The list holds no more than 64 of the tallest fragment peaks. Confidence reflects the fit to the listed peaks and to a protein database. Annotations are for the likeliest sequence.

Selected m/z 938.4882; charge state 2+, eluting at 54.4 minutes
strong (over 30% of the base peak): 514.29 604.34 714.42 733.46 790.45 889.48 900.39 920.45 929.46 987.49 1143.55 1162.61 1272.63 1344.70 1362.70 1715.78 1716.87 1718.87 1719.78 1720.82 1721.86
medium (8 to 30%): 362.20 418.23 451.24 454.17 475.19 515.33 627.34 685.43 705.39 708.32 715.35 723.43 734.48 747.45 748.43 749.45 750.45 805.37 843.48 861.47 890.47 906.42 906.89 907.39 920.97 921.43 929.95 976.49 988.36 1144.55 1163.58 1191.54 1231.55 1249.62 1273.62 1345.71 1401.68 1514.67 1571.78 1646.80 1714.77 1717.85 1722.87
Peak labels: y(6) (514.29) | y(7) (627.34) | y(8) (714.42) | y(9) (843.48) | y(10) (900.39) | y(11) (987.49) | y(13) (1143.55) | y(14) (1272.63) | y(15) (1401.68) | y(16) (1514.67) | b(1) (362.20) | b(2) (475.19) | b(3) (604.34) | b(4) (733.46) | b(5) (790.45) | b(6) (889.48) | b(7) (976.49) | b(9) (1162.61) | b(10) (1249.62) | b(11) (1362.70) | b(10)-H2O (1231.55) | b(11)-H2O (1344.70) | a(4) (705.39) | a(6) (861.47) | prec-H2O++ (929.46) | y(6) M+1 (515.33) | b(4) M+1 (734.48) | b(6) M+1 (890.47) | y(11) M+1 (988.36) | b(9) M+1 (1163.58) | y(14) M+1 (1273.62) | b(11)-H2O M+1 (1345.71)
Rank 1: [+304.2071]-GLEEGVSGESLPGAGGR
Confidence: 99%
Modified residues: a TMTpro tag on the N-terminus
Formula: C72[13C]7H131N21[15N]2O29
Theoretical neutral mass: 1874.9659 Da
Intensity explained: 55%
Bonds covered: 11 of 16
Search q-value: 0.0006
Order taken from the database: P12-R17

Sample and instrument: Organism(s): Homo sapiens. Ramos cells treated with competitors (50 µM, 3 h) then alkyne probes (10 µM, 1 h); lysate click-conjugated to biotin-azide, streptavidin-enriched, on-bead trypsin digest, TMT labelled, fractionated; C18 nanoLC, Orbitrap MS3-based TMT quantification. enzyme=trypsin. Frag. method: CID. The fragment scans are low resolution (about ±0.5 m/z).